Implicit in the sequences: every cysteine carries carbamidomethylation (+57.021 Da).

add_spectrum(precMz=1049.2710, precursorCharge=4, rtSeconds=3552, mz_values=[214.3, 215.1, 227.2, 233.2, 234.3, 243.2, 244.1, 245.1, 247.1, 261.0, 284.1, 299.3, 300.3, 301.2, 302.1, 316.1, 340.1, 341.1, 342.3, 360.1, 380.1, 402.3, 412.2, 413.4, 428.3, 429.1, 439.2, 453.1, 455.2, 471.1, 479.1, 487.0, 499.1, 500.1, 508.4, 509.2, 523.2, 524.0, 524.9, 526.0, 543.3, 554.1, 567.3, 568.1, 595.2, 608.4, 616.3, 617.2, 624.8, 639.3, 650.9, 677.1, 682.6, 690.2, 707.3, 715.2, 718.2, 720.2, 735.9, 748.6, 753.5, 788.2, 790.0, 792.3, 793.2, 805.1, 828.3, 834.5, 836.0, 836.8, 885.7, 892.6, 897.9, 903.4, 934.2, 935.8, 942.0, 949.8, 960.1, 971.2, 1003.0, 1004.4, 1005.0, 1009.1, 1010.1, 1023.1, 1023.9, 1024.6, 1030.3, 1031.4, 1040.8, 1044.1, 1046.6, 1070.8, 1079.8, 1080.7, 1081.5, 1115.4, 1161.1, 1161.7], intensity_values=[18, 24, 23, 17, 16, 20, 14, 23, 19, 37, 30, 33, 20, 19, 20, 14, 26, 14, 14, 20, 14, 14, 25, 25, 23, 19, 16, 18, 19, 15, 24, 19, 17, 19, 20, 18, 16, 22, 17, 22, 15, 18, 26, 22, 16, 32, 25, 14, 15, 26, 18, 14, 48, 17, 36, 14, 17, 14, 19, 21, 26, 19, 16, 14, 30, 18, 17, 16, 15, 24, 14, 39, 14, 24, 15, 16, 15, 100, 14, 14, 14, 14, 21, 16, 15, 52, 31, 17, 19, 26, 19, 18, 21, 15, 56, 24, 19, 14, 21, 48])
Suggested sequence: KGLEPVEPREDYGIAENFLYTLNGEEPSPIEVEAFNK (confidence 99%)
Calculated monoisotopic mass: 4193.0481 Da
Precursor mass error: +1.6 ppm
Cleavages seen: 12 of 36
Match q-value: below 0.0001
Organism: Bacillus subtilis
Observed mass: 4193.055 Da
Order not shown by the fragments: K1-L3, P5-E7, P8-E16, N17-F18, T21-S28, P29-E31, A34-F35, N36-K37
Ion assignments: y2 (261.0), b3 (299.3), b4 (428.3), y4 (479.1), y5 (608.4), b18(3+) (682.6), y6 (707.3), b7 (753.5), b16(2+) (892.6), y8 or b17(2+) (949.8), b18(2+) (1023.1), y9 (1046.6), b19(2+) (1079.8), b20(2+) (1161.1)

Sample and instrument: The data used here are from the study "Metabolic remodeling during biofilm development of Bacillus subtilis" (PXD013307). The sample comes from Bacillus subtilis subsp. subtilis NCIB 3610 = ATCC 6051 = DSM 10. Conditions of this sample: strain: NCIB 3610; material: pellicle biofilm cells; time: 32 h. The proteins underwent trypsin digestion. The technique used to fragment the peptides was HCD. Expect fragment mass errors of up to 0.5 m/z.